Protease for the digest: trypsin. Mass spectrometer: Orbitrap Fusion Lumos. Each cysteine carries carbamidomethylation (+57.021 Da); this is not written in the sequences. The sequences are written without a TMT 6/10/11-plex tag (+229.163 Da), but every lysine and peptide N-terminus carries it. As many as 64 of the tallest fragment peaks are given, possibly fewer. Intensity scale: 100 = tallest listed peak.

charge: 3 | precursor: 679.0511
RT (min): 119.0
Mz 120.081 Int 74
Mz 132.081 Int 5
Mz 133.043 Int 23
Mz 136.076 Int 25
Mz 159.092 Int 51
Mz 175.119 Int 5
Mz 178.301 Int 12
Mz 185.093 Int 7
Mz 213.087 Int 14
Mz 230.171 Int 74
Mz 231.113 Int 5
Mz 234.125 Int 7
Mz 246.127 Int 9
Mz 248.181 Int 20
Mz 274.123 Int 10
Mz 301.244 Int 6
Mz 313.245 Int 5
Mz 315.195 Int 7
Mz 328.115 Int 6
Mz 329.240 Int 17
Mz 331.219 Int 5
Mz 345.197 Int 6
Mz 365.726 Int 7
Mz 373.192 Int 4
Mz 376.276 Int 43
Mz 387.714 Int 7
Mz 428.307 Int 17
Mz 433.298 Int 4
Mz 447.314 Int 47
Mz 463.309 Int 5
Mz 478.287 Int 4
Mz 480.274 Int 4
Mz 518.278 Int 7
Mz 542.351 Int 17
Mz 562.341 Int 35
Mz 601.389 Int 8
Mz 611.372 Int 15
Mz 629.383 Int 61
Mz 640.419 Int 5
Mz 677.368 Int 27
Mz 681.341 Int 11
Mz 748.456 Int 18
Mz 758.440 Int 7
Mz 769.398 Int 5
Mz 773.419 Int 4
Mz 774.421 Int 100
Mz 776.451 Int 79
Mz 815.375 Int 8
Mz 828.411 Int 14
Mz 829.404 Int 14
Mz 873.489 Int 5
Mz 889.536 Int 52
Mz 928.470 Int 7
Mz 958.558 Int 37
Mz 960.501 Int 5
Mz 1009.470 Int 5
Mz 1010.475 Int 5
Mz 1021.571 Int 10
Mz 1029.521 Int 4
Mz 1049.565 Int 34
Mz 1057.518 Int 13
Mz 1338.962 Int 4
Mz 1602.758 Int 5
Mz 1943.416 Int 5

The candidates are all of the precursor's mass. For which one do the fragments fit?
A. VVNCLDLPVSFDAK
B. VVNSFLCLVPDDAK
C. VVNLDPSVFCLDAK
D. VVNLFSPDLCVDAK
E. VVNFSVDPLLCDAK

B

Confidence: 99%
Assignments:
  774.421 y5
  776.451 b5
  230.171 intact tag
  120.081 imm(F)
  629.383 b4
  889.536 b6
  447.314 y2
  376.276 y1
  562.341 y3
  1049.565 b7
  677.368 y4
  133.043 imm(C(cam))
  748.456 a5
  329.240 b1
  542.351 b3
  428.307 b2
  611.372 b4-H2O
  213.087 PD internal
  1021.571 a7
  274.123 LC internal
  246.127 LC-CO internal
  601.389 a4
  185.093 PD-CO internal
  387.714 y5++
  758.440 b5-H2O
  301.244 a1
  328.115 PDD internal
  873.489 y6
  373.192 CLV internal